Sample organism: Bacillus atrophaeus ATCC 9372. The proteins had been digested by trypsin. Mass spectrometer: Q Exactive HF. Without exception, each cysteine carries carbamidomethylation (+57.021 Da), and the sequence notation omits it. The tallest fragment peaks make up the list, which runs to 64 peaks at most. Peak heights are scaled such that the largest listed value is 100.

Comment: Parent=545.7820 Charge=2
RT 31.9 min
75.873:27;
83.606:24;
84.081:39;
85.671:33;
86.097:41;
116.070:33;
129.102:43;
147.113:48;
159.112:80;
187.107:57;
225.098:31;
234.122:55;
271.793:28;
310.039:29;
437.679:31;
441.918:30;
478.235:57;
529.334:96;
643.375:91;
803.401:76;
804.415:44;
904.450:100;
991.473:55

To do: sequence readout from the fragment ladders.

Precursor at m/z 545.7820 and 2+, hence neutral mass 1089.549 Da.

y ladder, read from the C-terminal end, beginning with water plus a proton (19.018):
y1 147.113: +128.095 = K
y(n) 529.334: +382.221 = unidentified residues
y(n) 643.375: +114.041 = N
y(n) 803.401: +160.026 = C(+57.02)
y(n) 904.450: +101.049 = T
y(n) 991.473: +87.023 = S
Spacing between the final y ion and MH+: 99.08 = V

Putting the steps together: VSTCN[gap 382.221]K. This is not a full sequence.

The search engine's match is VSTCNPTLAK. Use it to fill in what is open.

382.221: PTLA, 382.222 by calculation
Calculated mass 1089.549 Da; observed 1089.549 Da.

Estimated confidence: 99%
Identified fragments:
84.081 imm K-NH3
86.097 imm L/I
129.102 y1-H2O
147.113 y1
159.112 a2
187.107 b2
529.334 y5
643.375 y6
803.401 y7
904.450 y8
991.473 y9